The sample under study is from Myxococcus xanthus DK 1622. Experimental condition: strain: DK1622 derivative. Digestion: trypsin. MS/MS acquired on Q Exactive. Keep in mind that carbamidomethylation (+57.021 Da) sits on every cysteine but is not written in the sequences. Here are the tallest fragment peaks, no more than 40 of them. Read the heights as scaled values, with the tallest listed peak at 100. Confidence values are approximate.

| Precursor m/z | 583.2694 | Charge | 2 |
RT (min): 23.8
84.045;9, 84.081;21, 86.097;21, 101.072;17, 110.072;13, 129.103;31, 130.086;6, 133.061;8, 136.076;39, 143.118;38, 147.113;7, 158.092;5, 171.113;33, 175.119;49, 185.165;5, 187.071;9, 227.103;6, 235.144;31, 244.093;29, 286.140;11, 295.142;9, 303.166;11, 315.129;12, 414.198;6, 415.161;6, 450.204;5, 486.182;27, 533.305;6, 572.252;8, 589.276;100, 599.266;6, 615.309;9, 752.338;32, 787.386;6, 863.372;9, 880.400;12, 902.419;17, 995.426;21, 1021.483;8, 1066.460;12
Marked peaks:
- 175.119: y1
- 589.276: y5
- 295.142: y5++
- 752.338: y6
- 880.400: y7
- 995.426: y8
- 1066.460: y9
- 171.113: b2
- 286.140: b3
- 414.198: b4
- 158.092: y1-NH3
- 572.252: y5-NH3
- 863.372: y7-NH3
- 143.118: a2
- 187.071: int AD
- 244.093: int DQ
- 315.129: int ADQ
- 84.045: imm(Q-NH3)
- 101.072: imm(Q)
- 136.076: imm(Y)
Proposed peptide: VADQYPMADR
How sure: near certain, 99%
Modified residues: none | Monoisotopic mass: 1164.5234 Da | Error: +0.8 ppm | Backbone bonds with an ion: 6 of 9 | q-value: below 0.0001 | Observed mass: 1164.524 Da